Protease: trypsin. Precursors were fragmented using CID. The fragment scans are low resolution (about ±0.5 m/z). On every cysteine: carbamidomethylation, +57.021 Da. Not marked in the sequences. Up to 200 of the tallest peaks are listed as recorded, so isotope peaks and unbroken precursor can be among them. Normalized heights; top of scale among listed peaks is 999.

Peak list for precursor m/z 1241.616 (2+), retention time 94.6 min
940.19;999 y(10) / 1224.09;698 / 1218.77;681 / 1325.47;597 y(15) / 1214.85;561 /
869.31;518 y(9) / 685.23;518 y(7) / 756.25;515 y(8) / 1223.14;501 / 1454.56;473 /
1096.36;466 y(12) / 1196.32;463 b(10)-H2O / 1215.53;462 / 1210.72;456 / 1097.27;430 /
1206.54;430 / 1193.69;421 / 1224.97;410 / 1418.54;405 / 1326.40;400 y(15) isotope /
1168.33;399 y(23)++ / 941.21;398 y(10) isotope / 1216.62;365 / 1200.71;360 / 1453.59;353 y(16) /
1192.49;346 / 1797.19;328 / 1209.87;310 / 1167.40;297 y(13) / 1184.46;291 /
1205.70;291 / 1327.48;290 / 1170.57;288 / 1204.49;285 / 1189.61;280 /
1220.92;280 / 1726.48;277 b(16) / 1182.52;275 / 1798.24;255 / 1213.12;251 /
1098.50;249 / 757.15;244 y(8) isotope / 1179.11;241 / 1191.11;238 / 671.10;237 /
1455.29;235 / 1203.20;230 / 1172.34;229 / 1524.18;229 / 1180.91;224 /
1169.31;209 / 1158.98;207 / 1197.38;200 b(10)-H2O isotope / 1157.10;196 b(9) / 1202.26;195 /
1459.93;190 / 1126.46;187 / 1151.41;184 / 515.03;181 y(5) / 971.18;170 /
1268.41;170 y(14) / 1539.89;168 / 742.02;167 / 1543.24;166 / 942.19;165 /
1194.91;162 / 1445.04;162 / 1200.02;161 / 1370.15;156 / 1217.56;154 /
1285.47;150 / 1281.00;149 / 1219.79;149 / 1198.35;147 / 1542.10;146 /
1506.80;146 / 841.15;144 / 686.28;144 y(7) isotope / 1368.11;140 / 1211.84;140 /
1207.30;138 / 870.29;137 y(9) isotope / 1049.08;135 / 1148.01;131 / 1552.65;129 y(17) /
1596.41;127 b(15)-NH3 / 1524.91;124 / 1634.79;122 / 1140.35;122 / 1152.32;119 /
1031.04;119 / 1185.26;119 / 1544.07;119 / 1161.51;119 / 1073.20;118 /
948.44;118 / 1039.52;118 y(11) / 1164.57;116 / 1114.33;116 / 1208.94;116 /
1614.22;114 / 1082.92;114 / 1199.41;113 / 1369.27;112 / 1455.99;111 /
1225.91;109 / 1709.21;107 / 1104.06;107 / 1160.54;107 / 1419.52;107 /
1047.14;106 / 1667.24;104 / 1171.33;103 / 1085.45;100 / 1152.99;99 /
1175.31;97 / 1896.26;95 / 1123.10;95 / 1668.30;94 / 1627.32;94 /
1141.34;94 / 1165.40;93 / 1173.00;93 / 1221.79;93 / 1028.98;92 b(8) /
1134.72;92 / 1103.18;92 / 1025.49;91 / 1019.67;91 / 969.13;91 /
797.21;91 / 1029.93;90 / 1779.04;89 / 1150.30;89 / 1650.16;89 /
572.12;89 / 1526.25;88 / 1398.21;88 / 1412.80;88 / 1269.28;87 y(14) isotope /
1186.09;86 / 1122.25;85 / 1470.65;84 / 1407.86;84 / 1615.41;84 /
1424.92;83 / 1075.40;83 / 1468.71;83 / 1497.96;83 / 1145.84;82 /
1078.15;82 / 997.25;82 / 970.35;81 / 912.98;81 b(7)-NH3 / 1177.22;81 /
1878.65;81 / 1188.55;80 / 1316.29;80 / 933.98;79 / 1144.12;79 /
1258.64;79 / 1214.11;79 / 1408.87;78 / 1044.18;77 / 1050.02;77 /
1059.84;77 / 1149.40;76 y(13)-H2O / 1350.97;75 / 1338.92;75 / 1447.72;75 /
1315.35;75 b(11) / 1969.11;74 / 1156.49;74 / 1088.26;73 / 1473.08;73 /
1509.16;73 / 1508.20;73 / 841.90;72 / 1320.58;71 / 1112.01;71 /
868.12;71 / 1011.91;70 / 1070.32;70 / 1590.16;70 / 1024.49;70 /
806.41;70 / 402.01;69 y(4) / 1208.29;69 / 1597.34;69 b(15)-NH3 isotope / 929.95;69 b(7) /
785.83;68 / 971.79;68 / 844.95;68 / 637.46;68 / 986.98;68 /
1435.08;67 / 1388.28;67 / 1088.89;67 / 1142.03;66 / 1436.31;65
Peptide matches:
#1 FCMFNDDVQGTAGVALAGLLGAVR: 99%
Formula: C108H172N30O33S2
Calculated monoisotopic mass: 2481.2145 Da
Explained intensity: 24%
Bond coverage: 14 of 23
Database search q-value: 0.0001
Measured neutral mass: 2481.217 Da